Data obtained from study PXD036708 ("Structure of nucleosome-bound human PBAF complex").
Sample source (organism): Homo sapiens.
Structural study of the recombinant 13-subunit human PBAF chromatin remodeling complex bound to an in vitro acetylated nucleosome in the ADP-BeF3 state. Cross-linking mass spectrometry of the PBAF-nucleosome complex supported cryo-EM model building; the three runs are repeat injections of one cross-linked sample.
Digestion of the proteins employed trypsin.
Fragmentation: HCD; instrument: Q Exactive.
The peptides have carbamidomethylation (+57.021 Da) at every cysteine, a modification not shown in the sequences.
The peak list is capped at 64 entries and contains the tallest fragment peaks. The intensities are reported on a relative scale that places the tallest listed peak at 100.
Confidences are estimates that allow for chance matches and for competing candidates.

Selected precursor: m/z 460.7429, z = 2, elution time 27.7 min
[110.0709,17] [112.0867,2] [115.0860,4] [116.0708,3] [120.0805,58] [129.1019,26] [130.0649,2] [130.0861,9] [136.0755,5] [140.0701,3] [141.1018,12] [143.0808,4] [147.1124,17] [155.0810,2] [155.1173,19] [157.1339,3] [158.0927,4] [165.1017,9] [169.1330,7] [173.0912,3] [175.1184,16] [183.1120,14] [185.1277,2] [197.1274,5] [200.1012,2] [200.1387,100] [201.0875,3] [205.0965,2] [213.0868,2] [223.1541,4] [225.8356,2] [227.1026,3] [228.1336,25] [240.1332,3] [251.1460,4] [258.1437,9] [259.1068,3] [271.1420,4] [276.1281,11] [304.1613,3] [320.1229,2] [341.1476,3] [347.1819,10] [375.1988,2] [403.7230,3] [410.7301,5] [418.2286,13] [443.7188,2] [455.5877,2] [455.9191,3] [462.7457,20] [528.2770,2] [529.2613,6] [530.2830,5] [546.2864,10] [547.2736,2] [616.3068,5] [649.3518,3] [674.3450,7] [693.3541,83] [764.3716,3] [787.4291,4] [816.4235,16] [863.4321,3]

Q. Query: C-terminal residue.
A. K, that is, lysine.

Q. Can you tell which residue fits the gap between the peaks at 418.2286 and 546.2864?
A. The difference is 128.0578, which corresponds to glutamine (Q), residue mass 128.0586.

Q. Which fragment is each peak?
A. 115.09 is internal-AA-CO; 120.08 is Imm-F; 129.10 is y_1-H2O; 130.09 is y_1-NH3; 143.08 is internal-AA; 147.11 is y_1; 173.09 is internal-AE-CO; 200.10 is internal-QA; 200.14 is a_2; 201.09 is internal-AE; 228.13 is b_2; 258.14 is y_2-H2O; 347.18 is y_6++; 375.20 is b_3; 403.72 is y_7++; 418.23 is y_4; 528.28 is y_5-H2O; 529.26 is y_5-NH3; 546.29 is y_5; 693.35 is y_6

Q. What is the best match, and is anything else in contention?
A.
  NIFQAAEK (0.99)

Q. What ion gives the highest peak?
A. The ion a_2 accounts for m/z 200.1387: the first 2 residues (NI), charge 1+, minus CO.

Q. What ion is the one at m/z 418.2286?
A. At m/z 418.2286 the ion is y_4, which denotes the last 4 residues (AAEK), charge 1+.